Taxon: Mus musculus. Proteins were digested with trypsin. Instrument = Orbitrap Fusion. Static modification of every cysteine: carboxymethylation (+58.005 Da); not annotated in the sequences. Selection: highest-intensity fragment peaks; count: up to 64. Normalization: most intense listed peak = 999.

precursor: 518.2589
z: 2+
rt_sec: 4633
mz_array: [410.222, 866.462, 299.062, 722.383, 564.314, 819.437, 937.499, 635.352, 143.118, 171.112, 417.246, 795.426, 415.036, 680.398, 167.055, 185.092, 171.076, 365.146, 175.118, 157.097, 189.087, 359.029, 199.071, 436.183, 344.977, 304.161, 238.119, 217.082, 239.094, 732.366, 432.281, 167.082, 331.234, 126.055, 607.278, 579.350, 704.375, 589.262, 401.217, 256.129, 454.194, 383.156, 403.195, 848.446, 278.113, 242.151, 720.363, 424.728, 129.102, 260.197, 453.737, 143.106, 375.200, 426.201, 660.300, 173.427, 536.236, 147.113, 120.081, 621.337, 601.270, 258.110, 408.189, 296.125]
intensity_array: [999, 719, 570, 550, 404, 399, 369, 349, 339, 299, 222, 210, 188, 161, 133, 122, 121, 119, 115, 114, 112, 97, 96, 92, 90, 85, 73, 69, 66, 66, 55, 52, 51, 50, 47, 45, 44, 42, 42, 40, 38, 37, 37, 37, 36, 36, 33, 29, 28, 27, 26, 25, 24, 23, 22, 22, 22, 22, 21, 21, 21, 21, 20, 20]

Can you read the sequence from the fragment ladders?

Precursor m/z 518.2589 at 2+ works out to 1034.503 Da neutral mass.

y ladder, starting at 19.018 for water plus a proton, read from the C-terminus:
y1 175.118: +156.100 = R
y2 304.161: +129.043 = E
y3 417.246: +113.085 = L/I
y4 564.314: +147.068 = F
y5 635.352: +71.038 = A
y6 722.383: +87.031 = S
y7 819.437: +97.054 = P
The gap from the last y ion to the whole peptide (MH+) is 216.07, which corresponds to a gap, perhaps D + T, or E + S

That gives <216.07>PSAFLER; these steps do not settle the rest. Any L could be I.

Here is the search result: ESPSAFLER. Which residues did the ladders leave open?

ES weighs 216.075, for the gap of 216.07.
Whole peptide: calculated 1034.503 Da, measured 1034.503.

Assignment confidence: 0.99
Fragment matches: F immonium 120.08; int SP-CO 157.10; int SP-H2O 167.08; y1 175.12; int SP 185.09; a2 189.09; b2-H2O 199.07; b2 217.08; int PSA-H2O 238.12; int PSA 256.13; b3-H2O 296.13; y2 304.16; b4-H2O 383.16; y7-H2O++ 401.22; int PSAF 403.20; y7++ 410.22; y3 417.25; y8++ 453.74; b5-H2O 454.19; y4 564.31; y5 635.35; y6-H2O 704.38; y6 722.38; y7 819.44